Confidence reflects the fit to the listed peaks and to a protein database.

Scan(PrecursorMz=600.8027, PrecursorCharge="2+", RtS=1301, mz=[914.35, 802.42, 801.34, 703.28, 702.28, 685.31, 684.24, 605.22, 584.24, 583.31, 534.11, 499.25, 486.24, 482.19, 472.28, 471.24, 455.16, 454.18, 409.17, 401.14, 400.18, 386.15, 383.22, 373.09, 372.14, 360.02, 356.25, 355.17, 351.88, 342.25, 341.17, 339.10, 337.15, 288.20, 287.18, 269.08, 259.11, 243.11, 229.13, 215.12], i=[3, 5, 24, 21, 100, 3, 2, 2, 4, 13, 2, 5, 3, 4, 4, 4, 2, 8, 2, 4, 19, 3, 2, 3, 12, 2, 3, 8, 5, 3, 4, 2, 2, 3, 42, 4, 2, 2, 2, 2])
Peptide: DGNIVPASSGQR (0.99)
Modifications: none
Calculated monoisotopic mass: 1199.5895 Da
Mass error: +1.2 ppm
Share of listed intensity explained: 74%
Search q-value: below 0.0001
Species: Bacillus subtilis
Annotated peaks: y7+ = 702.28; b3+ = 287.18; y8+ = 801.34; y7+ iso1 = 703.28; b4+ = 400.18; a4+ = 372.14; y8+ iso1 = 802.42; b5+ = 499.25; b3-H2O+ = 269.08; b5-NH3+ = 482.19; a5+ = 471.24; y7-NH3+ = 685.31; y7-H2O+ = 684.24; a3+ = 259.11; y6+ = 605.22; y3+ = 360.02; b4-NH3+ = 383.22

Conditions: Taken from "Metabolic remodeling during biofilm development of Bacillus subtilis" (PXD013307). The biological source of the sample is Bacillus subtilis subsp. subtilis NCIB 3610 = ATCC 6051 = DSM 10. The sample: strain: NCIB 3610; material: pellicle biofilm cells; time: 32 h. The proteins underwent trypsin digestion. The spectra were recorded with HCD fragmentation. Expect fragment mass errors of up to 0.5 m/z.